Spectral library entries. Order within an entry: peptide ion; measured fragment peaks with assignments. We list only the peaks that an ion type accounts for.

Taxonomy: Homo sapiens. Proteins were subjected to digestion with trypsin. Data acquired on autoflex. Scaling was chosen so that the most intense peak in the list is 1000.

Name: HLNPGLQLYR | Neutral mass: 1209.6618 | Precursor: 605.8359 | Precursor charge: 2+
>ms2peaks
212.103 46 [internal-NP]
223.155 254 [a2]
251.148 257 [b2]
347.182 251 [b3-H2O]
348.164 48 [b3-NH3]
365.194 331 [b3]
396.222 42 [internal-PGLQ]
451.259 46 [y3]
579.323 64 [y4]
596.832 108 [prec-H2O^2]
749.430 60 [y6]
846.479 960 [y7]
943.505 47 [y8-NH3]
960.526 1000 [y8]
1073.603 449 [y9]
$$$$
Estimated probability: 99%

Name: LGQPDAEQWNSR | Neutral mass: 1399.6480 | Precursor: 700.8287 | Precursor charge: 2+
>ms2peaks
551.746 1000 [y9^2]
562.273 164 [y4]
582.288 87 [b6]
690.324 242 [y5]
692.330 202 [prec-NH3^2]
819.372 346 [y6]
821.377 128 [b8-H2O]
890.415 91 [y7]
1005.436 144 [y8]
1102.485 757 [y9]
1287.561 93 [y11]
$$$$
Estimated probability: 99%

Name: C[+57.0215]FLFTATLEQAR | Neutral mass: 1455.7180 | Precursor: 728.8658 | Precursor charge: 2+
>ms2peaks
280.108 467 [a2]
308.104 422 [b2]
393.191 197 [a3]
403.180 76 [b3-H2O]
421.185 165 [b3]
568.254 77 [b4]
616.337 109 [y5]
651.283 133 [b5-H2O]
717.389 217 [y6]
719.859 121 [prec-H2O^2]
788.425 517 [y7]
889.471 920 [y8]
1036.541 1000 [y9]
1065.506 79 [b9-H2O]
1131.627 76 [y10-H2O]
1149.617 508 [y10]
$$$$
Estimated probability: 99%

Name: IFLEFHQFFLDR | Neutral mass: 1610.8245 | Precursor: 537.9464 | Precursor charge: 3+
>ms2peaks
261.158 394 [b2]
473.223 238 [y7-NH3^2]
550.297 182 [y4]
619.796 490 [y9^2]
676.338 1000 [y10^2]
697.362 271 [y5]
741.366 107 [y11-NH3^2]
749.874 175 [y11^2]
808.393 63 [y6-NH3]
825.427 874 [y6]
962.484 75 [y7]
1238.591 434 [y9]
$$$$
Estimated probability: 99%